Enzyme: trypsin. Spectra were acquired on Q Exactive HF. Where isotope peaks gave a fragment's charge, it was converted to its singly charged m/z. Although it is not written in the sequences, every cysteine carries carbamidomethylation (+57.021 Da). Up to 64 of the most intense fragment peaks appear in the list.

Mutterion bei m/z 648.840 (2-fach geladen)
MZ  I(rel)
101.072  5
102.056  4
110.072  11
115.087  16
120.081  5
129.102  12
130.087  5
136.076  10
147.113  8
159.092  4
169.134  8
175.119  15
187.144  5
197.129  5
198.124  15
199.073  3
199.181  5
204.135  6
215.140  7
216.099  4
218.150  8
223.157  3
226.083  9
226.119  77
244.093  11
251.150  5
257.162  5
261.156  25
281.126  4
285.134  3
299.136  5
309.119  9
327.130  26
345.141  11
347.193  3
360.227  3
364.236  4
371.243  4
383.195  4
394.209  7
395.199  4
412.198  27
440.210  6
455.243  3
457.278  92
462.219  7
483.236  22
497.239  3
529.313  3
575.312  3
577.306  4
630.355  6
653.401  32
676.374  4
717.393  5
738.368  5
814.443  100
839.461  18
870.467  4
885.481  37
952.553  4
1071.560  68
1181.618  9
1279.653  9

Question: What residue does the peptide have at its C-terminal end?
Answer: R, arginine.

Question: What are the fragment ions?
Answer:
- y1 +R, 175.119
- y3 +PV, 371.243
- y5 +GT, 529.313
- y6 +T, 630.355
- y7 +S, 717.393
- y8 +P, 814.443
- y9 +A, 885.481
- y10 +W, 1071.560
- b2 +PQ, 226.119
- b3 +W, 412.198
- b4 +A, 483.236
- y2-NH3, 257.162
- y11-H2O, 1181.618
- a2, 198.124
- a4, 455.243
- int(PV-CO), 169.134
- int(PV), 197.129
- imm(Q), 101.072
- imm(W), 159.092

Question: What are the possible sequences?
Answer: PQWAPSTGTPVR - near certain, 99%

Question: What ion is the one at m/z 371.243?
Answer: The signal at m/z 371.243 is annotated y3: the last 3 residues (PVR), charge 1+.

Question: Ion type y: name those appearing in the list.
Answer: y1, y3, y5, y6, y7, y8, y9 and y10.

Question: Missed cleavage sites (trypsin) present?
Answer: No missed cleavages.